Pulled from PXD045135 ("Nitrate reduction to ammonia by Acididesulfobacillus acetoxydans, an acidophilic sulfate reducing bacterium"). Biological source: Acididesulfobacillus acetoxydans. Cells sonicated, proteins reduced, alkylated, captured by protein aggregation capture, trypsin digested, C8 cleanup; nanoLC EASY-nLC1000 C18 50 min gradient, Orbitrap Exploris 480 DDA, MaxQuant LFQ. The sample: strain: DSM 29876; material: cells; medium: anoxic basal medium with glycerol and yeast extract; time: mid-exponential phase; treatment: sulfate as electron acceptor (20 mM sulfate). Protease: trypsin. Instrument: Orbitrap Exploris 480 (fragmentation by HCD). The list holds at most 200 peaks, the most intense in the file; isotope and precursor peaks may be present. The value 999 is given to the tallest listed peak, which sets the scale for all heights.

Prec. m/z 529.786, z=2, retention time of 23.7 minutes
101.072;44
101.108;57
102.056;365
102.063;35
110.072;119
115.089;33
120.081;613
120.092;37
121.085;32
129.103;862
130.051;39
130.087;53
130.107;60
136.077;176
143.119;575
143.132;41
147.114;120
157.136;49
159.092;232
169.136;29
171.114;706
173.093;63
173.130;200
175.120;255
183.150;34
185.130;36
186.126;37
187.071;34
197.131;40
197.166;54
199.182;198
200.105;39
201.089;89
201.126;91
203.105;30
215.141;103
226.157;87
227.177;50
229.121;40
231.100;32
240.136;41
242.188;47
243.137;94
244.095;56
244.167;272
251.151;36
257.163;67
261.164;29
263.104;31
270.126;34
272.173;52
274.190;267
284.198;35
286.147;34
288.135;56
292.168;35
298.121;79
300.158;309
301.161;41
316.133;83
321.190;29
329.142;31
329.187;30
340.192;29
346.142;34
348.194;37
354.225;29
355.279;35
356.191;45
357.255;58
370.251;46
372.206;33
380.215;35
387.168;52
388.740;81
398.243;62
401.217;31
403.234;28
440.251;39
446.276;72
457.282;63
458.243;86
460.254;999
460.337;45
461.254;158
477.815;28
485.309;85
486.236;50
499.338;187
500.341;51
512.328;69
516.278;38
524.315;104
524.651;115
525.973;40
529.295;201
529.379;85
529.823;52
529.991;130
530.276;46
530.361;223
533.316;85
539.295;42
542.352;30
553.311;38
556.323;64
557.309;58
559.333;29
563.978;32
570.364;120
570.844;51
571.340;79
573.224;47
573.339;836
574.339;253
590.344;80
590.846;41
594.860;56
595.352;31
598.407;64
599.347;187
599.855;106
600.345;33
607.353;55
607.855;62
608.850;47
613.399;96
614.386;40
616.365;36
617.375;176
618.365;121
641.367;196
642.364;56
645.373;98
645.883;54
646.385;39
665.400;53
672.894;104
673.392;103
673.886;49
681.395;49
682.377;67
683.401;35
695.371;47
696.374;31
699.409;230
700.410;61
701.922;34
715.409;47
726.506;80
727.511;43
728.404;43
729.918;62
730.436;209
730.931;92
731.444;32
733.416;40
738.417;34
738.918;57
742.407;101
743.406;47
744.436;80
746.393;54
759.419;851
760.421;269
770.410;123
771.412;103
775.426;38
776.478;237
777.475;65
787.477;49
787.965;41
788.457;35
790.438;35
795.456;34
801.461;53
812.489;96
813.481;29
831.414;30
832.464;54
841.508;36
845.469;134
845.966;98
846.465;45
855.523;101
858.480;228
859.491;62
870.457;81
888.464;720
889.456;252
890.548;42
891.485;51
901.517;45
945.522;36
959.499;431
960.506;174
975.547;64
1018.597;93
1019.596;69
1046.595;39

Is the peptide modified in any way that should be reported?
No, there is none to report.

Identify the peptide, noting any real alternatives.
VAEWIGEVR [99%]

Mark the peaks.
102.056	immonium E
143.119	a2
159.092	immonium W
171.114	b2
175.120	y1
257.163	y2-NH3
274.190	y2
300.158	b3
301.161	b3 isotope
380.215	y6 2+
387.168	AEW internal
403.234	y3
458.243	a4
460.254	y4
461.254	y4 isotope
486.236	b4
573.339	y5
574.339	y5 isotope
759.419	y6
760.421	y6 isotope
870.457	y7-H2O
888.464	y7
959.499	y8
960.506	y8 isotope
Probably co-isolated: LRLEEEFGGEVEKVPVKR, 4+, precursor 529.30. Ions: y4 499.338, y5 598.407, b5 641.367, y6 726.506, b6 770.410